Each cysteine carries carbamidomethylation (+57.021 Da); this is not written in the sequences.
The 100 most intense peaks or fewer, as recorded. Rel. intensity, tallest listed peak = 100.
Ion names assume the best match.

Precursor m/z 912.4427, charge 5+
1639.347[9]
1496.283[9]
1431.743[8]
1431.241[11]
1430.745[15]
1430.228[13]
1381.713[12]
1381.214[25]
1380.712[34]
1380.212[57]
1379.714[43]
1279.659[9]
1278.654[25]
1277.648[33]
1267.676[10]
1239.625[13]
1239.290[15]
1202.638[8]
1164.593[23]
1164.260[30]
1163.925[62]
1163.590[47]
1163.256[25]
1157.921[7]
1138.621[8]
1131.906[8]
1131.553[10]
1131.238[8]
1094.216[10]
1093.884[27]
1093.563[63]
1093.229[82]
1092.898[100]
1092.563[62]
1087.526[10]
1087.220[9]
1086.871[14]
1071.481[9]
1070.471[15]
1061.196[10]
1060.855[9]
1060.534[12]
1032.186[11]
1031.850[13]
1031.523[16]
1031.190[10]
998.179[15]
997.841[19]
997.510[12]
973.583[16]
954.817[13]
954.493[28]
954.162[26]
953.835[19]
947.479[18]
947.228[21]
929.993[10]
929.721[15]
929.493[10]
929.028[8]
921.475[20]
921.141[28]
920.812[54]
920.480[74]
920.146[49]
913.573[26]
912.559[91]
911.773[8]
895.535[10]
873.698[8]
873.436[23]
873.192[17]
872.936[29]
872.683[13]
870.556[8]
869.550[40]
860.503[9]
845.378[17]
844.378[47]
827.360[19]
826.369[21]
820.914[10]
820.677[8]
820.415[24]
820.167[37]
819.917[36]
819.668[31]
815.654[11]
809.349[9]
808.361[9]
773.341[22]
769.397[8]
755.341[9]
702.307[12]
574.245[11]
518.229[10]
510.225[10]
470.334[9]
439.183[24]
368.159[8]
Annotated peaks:
y7: 860.50
y8: 973.58
y14^2+: 929.03
y17^2+: 1138.62
y18^2+: 1202.64
y21^2+: 1379.71
y21^3+: 920.15
y22^2+: 1430.23
y22^3+: 953.84
y23^3+: 997.51
y24^3+: 1031.19
y26^3+: 1092.56
y28^3+: 1163.26
b5: 574.25
b6: 702.31
b7: 773.34
b8: 844.38
b10: 1070.47
b7-H2O: 755.34
b8-H2O: 826.37
b8-NH3: 827.36
internal-PEPD: 439.18
internal-PSTMT: 518.23
b8 iso1: 845.38
y21^3+ iso1: 920.48
y21^3+ iso2: 920.81
y21^3+ iso3: 921.14
y22^3+ iso1: 954.16
y22^3+ iso2: 954.49
y23^3+ iso1: 997.84
y23^3+ iso2: 998.18
y24^3+ iso1: 1031.52
y24^3+ iso2: 1031.85
y24^3+ iso3: 1032.19
b10 iso1: 1071.48
y26^3+ iso1: 1092.90
y26^3+ iso2: 1093.23
y26^3+ iso3: 1093.56
y28^3+ iso1: 1163.59
y28^3+ iso2: 1163.93
y28^3+ iso3: 1164.26
y21^2+ iso1: 1380.21
y21^2+ iso2: 1380.71
y21^2+ iso3: 1381.21
Shortlist: {"STEQQQAAPEPDPSTMTPQEQQQYWYRQHLLSLQQRTK with an M+1 precursor": 0.90}
Protein match: YLP motif-containing protein 1 (YLPM1, P49750); Organism: Homo sapiens

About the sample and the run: Organism(s): Homo sapiens. Recorded for this sample: strain: U2OS; treatment: hydroxyurea; time: 24 h; extract: His10-SUMO-2 conjugate purification (denaturing). The protease here was trypsin. Fragment ions were generated by HCD.